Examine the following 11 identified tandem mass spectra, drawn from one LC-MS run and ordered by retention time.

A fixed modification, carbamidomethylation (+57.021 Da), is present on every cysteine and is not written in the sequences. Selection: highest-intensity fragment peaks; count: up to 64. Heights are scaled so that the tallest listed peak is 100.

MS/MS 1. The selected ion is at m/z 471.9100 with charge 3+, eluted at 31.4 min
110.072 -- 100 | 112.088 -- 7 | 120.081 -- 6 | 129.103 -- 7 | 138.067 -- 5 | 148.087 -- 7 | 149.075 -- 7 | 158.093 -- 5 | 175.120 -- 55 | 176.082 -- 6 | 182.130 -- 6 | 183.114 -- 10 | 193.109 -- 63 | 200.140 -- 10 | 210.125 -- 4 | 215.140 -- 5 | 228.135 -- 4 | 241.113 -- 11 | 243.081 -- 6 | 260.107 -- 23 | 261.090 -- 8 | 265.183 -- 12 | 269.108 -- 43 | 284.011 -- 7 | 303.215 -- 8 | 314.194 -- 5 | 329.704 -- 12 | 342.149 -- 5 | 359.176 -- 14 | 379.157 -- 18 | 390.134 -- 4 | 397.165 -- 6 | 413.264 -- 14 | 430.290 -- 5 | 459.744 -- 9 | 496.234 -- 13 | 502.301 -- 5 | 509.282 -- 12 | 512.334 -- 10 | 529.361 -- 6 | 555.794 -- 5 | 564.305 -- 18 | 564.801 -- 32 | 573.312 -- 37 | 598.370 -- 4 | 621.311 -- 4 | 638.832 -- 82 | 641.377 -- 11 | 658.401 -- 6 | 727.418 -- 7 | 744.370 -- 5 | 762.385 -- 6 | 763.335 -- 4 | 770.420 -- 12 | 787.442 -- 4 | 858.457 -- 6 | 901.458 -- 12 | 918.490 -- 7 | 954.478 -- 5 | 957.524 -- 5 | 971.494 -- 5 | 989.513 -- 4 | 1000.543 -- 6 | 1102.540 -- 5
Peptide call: HMQVMEEVVRR
Match probability: 0.99
Species: Homo sapiens; Observed mass: 1412.708 Da
Assigned peaks:
175.120	y1
430.290	y3
529.361	y4
265.183	y4^2
658.401	y5
329.704	y5^2
787.442	y6
918.490	y7
459.744	y7^2
509.282	y8^2
573.312	y9^2
638.832	y10^2
269.108	b2
397.165	b3
496.234	b4
158.093	y1-NH3
314.194	y2-NH3
413.264	y3-NH3
512.334	y4-NH3
641.377	y5-NH3
770.420	y6-NH3
901.458	y7-NH3
1000.543	y8-NH3
564.305	y9-H2O^2
564.801	y9-NH3^2
379.157	b3-H2O
241.113	a2
200.140	int(QV-CO)
228.135	int(QV)
243.081	int(ME-H2O)
260.107	int(MQ)
261.090	int(ME)
359.176	int(MQV)
390.134	int(MEE)
110.072	imm(H)
112.088	imm(R-NH3)

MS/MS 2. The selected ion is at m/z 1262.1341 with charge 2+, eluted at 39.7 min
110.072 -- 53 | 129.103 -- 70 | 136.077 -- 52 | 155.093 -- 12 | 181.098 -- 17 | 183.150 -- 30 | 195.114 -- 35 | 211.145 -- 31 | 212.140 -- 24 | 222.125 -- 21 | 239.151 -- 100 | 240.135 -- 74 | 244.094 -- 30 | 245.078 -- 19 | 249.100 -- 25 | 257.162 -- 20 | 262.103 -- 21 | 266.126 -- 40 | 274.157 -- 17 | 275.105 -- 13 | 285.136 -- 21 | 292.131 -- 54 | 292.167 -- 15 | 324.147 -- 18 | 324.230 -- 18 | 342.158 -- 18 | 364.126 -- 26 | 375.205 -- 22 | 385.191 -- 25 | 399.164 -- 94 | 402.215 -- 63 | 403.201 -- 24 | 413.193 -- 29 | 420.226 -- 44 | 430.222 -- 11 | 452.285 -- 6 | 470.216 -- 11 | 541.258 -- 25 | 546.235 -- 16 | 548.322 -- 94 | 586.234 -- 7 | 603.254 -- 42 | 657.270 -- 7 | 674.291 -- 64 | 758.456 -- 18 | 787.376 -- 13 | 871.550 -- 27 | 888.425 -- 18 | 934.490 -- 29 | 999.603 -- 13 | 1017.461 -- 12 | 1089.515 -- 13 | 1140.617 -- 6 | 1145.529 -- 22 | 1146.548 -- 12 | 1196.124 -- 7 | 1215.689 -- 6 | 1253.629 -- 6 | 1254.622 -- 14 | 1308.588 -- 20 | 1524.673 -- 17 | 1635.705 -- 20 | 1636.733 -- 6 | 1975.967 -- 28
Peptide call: KYQKPIIQSEYGAETIAGFHQD
Match probability: 0.99
Species: Homo sapiens; Observed mass: 2522.254 Da
Assigned peaks:
262.103	y2
399.164	y3
546.235	y4
603.254	y5
674.291	y6
787.376	y7
888.425	y8
1017.461	y9
1145.529	y11
1308.588	y12
1524.673	y14
1975.967	y18
292.167	b2
420.226	b3
548.322	b4
758.456	b6
871.550	b7
999.603	b8
1215.689	b10
244.094	y2-H2O
245.078	y2-NH3
586.234	y5-NH3
657.270	y6-NH3
1635.705	y15-NH3
274.157	b2-H2O
402.215	b3-H2O
403.201	b3-NH3
1253.629	p-NH3^2
183.150	int(PI-CO)
211.145	int(PI)
257.162	int(QK)
266.126	int(HQ)
285.136	int(FH)
292.131	int(YQ)
324.230	int(PII)
342.158	int(GFH)
413.193	int(FHQ)
470.216	int(GFHQ)
110.072	imm(H)
136.077	imm(Y)

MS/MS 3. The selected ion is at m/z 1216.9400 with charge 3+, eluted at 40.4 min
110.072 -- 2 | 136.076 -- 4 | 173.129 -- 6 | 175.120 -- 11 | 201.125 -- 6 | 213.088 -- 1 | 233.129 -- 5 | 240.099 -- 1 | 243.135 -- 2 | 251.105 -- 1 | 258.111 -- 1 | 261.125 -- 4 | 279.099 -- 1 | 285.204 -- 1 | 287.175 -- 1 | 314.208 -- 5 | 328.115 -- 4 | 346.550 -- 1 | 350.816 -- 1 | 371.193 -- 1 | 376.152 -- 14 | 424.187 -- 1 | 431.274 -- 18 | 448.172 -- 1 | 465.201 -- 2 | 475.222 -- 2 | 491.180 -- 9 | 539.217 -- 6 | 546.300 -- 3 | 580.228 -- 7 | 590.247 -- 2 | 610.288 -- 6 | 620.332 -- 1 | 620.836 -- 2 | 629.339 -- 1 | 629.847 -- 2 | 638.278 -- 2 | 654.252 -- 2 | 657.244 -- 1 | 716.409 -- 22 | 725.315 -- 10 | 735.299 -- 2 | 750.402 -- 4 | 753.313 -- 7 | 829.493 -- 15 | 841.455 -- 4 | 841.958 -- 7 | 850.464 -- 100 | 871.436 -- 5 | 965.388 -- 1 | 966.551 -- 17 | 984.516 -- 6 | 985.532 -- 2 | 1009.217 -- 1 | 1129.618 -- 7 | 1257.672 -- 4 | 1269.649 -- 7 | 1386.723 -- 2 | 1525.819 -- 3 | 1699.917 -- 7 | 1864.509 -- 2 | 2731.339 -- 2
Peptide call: GFHQDPPLMFTEEYQKSLLEQYHLGLDQKR at M+1
Match probability: 0.85
Alternative assignments: something else 0.15
Species: Homo sapiens; Observed mass: 3647.798 Da (M+1 peak)
Assigned peaks:
175.120	y1
431.274	y3
546.300	y4
716.409	y6
829.493	y7
966.551	y8
1129.618	y9
1257.672	y10
629.339	y10^2
1386.723	y11
750.402	y12^2
1699.917	y14
850.464	y14^2
285.204	y2-H2O
620.332	y10-H2O^2
841.455	y14-H2O^2
841.958	y14-NH3^2
173.129	int(SL-CO)
201.125	int(SL)
213.088	int(DP)
240.099	int(EQ-H2O)
243.135	int(LE)
258.111	int(EQ)
314.208	int(SLL)
371.193	int(LEQ)
110.072	imm(H)
136.076	imm(Y)
620.836	y10-H2O^2 13C

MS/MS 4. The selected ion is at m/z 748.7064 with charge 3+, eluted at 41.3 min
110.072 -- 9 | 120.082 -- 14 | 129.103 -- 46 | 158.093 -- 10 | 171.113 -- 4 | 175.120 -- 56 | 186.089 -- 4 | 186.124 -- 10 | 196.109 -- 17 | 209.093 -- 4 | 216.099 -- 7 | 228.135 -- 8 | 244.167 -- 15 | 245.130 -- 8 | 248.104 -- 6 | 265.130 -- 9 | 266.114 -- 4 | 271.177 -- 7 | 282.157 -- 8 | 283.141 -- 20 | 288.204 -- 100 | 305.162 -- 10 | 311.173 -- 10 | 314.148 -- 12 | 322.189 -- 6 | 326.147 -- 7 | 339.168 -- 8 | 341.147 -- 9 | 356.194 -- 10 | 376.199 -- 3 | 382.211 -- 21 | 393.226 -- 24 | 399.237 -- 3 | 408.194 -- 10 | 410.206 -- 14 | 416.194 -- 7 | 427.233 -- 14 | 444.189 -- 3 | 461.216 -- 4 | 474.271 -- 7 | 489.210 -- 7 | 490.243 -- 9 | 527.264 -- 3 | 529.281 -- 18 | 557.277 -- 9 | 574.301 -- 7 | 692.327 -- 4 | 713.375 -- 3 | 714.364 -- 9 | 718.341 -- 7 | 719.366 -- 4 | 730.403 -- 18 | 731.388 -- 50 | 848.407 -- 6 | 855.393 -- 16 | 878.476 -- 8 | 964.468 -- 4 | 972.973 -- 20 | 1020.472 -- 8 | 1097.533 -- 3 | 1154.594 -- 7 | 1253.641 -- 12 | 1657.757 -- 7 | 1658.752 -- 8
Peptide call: NGKPFYFHGVNKHEDADIR
Match probability: 0.90
Species: Homo sapiens; Observed mass: 2243.097 Da
Assigned peaks:
175.120	y1
288.204	y2
474.271	y4
718.341	y6
855.393	y7
1097.533	y9
1253.641	y11
972.973	y16^2
158.093	y1-NH3
271.177	y2-NH3
964.468	y16-NH3^2
282.157	b3-H2O
283.141	b3-NH3
527.264	b5-NH3
399.237	int(GVNK)
408.194	int(PFY)
692.327	int(PFYFH)
110.072	imm(H)
120.082	imm(F)

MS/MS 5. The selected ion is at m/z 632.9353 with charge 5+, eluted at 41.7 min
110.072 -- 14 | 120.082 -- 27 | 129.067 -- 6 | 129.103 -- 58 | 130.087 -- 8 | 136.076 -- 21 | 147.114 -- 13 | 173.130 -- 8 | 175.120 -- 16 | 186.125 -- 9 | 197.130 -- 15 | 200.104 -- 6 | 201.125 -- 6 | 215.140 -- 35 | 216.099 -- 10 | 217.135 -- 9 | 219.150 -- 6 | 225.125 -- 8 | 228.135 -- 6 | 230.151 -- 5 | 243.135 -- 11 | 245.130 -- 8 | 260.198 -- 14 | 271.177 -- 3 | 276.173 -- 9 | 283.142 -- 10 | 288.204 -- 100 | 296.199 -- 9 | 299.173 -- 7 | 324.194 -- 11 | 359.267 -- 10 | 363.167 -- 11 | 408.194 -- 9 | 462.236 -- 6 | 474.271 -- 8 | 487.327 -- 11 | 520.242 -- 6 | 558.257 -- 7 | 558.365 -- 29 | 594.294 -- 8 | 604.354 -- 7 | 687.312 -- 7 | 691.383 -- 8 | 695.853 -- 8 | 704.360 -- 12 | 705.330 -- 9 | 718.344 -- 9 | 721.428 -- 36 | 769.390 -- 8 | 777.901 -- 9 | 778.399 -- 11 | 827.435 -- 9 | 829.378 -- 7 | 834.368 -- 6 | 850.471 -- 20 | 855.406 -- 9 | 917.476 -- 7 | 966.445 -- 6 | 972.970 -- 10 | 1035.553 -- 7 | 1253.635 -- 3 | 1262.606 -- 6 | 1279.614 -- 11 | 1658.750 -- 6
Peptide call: VTKSQFLINGKPFYFHGVNKHEDADIR
Match probability: 0.90
Species: Homo sapiens; Observed mass: 3159.640 Da
Assigned peaks:
175.120	y1
288.204	y2
474.271	y4
718.344	y6
855.406	y7
1253.635	y11
695.853	y12^2
769.390	y13^2
972.970	y16^2
201.125	b2
691.383	b6
271.177	y2-NH3
173.130	a2
363.167	int(SQF)
408.194	int(PFY)
110.072	imm(H)
120.082	imm(F)
136.076	imm(Y)

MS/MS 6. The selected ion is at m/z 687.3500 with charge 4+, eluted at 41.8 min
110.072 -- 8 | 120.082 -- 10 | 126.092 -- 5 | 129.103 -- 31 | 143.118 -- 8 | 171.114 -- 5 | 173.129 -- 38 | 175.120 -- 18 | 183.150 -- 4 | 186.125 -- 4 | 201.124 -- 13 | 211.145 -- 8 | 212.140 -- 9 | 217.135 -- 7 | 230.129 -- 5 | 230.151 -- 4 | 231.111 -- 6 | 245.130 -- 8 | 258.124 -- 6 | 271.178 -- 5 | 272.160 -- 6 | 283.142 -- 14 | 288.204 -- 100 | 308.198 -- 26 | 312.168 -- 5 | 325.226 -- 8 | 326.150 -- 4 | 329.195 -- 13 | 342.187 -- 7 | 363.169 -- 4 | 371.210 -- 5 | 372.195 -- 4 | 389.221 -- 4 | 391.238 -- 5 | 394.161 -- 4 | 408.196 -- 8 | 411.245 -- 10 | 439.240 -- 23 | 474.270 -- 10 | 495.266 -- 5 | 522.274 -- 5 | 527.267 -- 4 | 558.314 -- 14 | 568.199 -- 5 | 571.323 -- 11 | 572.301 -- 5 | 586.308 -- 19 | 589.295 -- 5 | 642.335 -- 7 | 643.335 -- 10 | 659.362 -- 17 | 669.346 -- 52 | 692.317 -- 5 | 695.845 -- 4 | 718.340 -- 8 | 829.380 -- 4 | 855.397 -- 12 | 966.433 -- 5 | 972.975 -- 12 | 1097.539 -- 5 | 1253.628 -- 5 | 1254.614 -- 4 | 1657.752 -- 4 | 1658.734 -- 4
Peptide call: QFLIN(+0.98)GKPFYFHGVNKHEDADIR
Match probability: 0.98
Species: Homo sapiens; Observed mass: 2745.371 Da
Assigned peaks:
175.120	y1
288.204	y2
474.270	y4
589.295	y5
718.340	y6
855.397	y7
1097.539	y9
1253.628	y11
695.845	y12^2
972.975	y16^2
389.221	b3
271.178	y2-NH3
258.124	b2-H2O
371.210	b3-H2O
372.195	b3-NH3
408.196	int(PFY)
692.317	int(PFYFH)
110.072	imm(H)
120.082	imm(F)

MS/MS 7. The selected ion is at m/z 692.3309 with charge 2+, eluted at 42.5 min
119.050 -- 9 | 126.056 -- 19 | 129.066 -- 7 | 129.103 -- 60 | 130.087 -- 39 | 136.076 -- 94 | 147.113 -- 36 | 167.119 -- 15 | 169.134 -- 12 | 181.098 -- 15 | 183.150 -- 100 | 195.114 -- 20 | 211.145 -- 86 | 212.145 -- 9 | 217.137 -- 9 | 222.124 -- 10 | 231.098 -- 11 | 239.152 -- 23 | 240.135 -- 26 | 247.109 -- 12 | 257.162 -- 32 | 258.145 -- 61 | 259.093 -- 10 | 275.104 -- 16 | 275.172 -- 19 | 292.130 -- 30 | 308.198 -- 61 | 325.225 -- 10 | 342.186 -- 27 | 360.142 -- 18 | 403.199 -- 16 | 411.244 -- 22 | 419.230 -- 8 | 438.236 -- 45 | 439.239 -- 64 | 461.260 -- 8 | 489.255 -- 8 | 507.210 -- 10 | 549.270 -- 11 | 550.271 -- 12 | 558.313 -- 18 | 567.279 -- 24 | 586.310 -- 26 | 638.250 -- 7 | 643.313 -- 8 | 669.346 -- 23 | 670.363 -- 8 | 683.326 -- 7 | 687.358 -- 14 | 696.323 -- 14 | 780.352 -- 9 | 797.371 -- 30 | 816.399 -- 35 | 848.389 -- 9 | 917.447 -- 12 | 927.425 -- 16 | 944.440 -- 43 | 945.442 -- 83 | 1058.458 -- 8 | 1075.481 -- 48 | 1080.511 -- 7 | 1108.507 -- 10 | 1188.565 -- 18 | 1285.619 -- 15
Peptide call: PPLMFTEEYQK at M+1
Match probability: 0.90
Species: Homo sapiens; Observed mass: 1382.647 Da (M+1 peak)
Assigned peaks:
147.113	y1
275.172	y2
438.236	y3
567.279	y4
696.323	y5
797.371	y6
944.440	y7
1075.481	y8
1188.565	y9
1285.619	y10
643.313	y10^2
195.114	b2
308.198	b3
439.239	b4
586.310	b5
687.358	b6
816.399	b7
945.442	b8
1108.507	b9
129.103	y1-H2O
130.087	y1-NH3
257.162	y2-H2O
258.145	y2-NH3
549.270	y4-H2O
1058.458	y8-NH3
669.346	b6-H2O
927.425	b8-H2O
167.119	a2
411.244	a4
558.313	a5
917.447	a8
1080.511	a9
683.326	p-NH3^2
183.150	int(PL-CO)
211.145	int(PL)
231.098	int(TE)
259.093	int(EE)
292.130	int(YQ)
342.186	int(PLM)
360.142	int(TEE)
489.255	int(PLMF)
507.210	int(FTEE)
136.076	imm(Y)
550.271	y4-H2O 13C

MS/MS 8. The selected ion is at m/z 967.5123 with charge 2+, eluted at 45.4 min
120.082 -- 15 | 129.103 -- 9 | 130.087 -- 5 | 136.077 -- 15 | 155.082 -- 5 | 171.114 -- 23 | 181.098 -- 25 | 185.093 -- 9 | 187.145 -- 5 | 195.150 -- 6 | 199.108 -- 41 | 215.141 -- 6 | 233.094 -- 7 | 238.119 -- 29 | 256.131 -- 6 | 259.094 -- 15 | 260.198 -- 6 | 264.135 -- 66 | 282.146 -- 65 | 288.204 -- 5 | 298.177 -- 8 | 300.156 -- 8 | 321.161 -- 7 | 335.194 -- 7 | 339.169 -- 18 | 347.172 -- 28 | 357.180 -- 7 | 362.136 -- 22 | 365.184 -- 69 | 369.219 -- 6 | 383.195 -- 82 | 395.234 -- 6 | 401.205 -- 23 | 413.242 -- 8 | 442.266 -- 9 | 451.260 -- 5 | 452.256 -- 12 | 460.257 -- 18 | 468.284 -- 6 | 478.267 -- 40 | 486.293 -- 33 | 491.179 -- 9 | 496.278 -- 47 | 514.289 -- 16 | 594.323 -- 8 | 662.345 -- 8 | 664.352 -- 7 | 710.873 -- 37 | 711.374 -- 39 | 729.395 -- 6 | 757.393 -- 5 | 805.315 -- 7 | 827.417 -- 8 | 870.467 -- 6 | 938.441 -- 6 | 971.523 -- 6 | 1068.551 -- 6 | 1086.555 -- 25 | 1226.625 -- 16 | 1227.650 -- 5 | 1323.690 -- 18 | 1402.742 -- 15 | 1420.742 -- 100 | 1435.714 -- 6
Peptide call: TPTTLPPGTIQYLTDTSK
Match probability: 0.99
Species: Homo sapiens; Observed mass: 1933.010 Da
Assigned peaks:
335.194	y3
664.352	y6
827.417	y7
1068.551	y9
1226.625	y11
1323.690	y12
662.345	y12^2
1420.742	y13
710.873	y13^2
199.108	b2
300.156	b3
401.205	b4
514.289	b5
129.103	y1-H2O
130.087	y1-NH3
938.441	y8-NH3
181.098	b2-H2O
282.146	b3-H2O
383.195	b4-H2O
496.278	b5-H2O
171.114	a2
486.293	a5
155.082	int(PG)
187.145	int(TL-CO)
215.141	int(TL)
238.119	int(PGT-H2O)
256.131	int(PGT)
413.242	int(PTTL)
594.323	int(PPGTIQ)
136.077	imm(Y)
711.374	y13^2 13C

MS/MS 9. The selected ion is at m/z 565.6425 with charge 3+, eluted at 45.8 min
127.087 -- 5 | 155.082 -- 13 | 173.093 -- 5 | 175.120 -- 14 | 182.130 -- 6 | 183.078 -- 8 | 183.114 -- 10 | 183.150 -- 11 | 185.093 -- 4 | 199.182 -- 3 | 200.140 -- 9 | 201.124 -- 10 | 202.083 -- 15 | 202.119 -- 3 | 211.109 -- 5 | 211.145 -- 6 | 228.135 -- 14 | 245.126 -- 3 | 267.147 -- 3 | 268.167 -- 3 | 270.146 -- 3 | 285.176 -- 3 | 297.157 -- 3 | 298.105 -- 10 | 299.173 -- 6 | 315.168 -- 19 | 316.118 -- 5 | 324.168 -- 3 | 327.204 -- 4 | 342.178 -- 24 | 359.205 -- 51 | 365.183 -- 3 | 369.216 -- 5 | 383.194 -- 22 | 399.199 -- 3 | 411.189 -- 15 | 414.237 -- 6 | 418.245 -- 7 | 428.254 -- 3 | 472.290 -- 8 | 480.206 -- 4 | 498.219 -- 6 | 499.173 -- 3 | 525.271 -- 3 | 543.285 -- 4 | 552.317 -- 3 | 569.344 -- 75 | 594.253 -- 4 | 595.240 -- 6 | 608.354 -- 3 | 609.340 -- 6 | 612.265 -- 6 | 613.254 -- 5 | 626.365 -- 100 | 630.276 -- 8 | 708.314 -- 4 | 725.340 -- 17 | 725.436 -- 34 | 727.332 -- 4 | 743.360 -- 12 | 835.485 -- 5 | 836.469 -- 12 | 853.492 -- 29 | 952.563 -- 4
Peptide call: EADISNLVQVGPLPSR
Match probability: 0.99
Species: Homo sapiens; Observed mass: 1693.906 Da
Assigned peaks:
175.120	y1
359.205	y3
472.290	y4
569.344	y5
285.176	y5^2
626.365	y6
725.436	y7
853.492	y8
952.563	y9
316.118	b3
630.276	b6
743.360	b7
245.126	y2-NH3
342.178	y3-NH3
228.135	y4-NH3^2
552.317	y5-NH3
608.354	y6-H2O
609.340	y6-NH3
835.485	y8-H2O
836.469	y8-NH3
418.245	y8-H2O^2
183.078	b2-H2O
298.105	b3-H2O
411.189	b4-H2O
498.219	b5-H2O
612.265	b6-H2O
613.254	b6-NH3
173.093	a2
127.087	int(GP-CO)
155.082	int(GP)
183.114	int(IS-H2O)
183.150	int(PL-CO)
185.093	int(PS)
201.124	int(IS)
202.083	int(SN)
211.145	int(PL)
268.167	int(GPL)
297.157	int(ISN-H2O)
315.168	int(ISN)
327.204	int(NLV)
414.237	int(SNLV)
428.254	int(ISNL)

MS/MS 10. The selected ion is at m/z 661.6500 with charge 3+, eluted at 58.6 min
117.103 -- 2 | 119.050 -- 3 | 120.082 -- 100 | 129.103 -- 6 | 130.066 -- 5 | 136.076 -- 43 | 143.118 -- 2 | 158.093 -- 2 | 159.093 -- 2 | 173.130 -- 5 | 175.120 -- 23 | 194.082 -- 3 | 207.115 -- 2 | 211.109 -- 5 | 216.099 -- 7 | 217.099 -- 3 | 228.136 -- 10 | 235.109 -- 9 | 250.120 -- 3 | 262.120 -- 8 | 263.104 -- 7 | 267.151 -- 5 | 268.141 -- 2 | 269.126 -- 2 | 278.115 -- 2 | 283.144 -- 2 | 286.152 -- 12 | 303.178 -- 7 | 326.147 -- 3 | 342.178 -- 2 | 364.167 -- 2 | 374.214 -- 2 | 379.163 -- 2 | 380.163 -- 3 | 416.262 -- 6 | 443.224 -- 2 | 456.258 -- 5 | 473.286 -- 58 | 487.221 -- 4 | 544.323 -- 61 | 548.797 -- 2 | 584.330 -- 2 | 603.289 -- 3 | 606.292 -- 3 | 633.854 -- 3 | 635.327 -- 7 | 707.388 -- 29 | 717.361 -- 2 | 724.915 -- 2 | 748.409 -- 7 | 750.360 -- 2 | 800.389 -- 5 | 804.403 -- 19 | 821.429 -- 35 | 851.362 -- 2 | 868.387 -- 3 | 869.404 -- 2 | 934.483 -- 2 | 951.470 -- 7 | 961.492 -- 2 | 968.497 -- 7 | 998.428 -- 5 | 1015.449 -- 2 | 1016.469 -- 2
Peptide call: VQNTYFDFFNYAGLQR
Match probability: 0.90
Species: Homo sapiens; Observed mass: 1981.928 Da
Assigned peaks:
175.120	y1
303.178	y2
416.262	y3
473.286	y4
544.323	y5
707.388	y6
821.429	y7
968.497	y8
228.136	b2
342.178	b3
443.224	b4
606.292	b5
868.387	b7
1015.449	b8
158.093	y1-NH3
286.152	y2-NH3
456.258	y4-NH3
804.403	y7-NH3
951.470	y8-NH3
869.404	y14-H2O^2
211.109	b2-NH3
851.362	b7-NH3
998.428	b8-NH3
207.115	int(YA-CO)
216.099	int(NT)
235.109	int(YA)
250.120	int(NY-CO)
262.120	int(FN)
263.104	int(FD)
278.115	int(NY)
379.163	int(NTY)
120.082	imm(F)
136.076	imm(Y)

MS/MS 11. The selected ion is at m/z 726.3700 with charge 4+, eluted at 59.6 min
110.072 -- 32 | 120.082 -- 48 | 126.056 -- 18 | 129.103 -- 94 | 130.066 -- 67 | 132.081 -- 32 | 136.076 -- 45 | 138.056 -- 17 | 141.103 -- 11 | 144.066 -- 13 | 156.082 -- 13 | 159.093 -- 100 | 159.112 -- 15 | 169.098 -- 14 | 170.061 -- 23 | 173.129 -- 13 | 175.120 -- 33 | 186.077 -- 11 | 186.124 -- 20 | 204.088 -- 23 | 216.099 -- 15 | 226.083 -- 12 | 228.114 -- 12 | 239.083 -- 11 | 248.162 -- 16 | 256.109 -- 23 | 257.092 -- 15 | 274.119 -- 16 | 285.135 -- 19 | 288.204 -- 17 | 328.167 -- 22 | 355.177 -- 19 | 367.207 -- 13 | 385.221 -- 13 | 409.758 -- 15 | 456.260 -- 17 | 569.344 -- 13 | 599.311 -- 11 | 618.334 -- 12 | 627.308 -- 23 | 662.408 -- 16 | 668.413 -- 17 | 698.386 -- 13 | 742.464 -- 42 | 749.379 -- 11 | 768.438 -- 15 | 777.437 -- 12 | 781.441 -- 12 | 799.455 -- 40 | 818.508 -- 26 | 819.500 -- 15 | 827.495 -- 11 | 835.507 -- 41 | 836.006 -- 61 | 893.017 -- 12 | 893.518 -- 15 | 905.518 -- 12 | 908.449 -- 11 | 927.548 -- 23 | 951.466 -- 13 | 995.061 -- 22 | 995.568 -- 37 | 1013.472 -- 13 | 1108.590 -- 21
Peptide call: WSVANEPASHLESAGYYLKMVIAHTK
Match probability: 0.90
Species: Homo sapiens; Observed mass: 2901.451 Da
Assigned peaks:
248.162	y2
385.221	y3
456.260	y4
569.344	y5
668.413	y6
799.455	y7
927.548	y8
1108.590	y20^2
274.119	b2
129.103	y1-H2O
367.207	y3-H2O
781.441	y7-H2O
256.109	b2-H2O
355.177	b3-H2O
216.099	int(SAG)
110.072	imm(H)
136.076	imm(Y)
159.093	imm(W)

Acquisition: The sample derives from Homo sapiens. Which fragmentation method? HCD.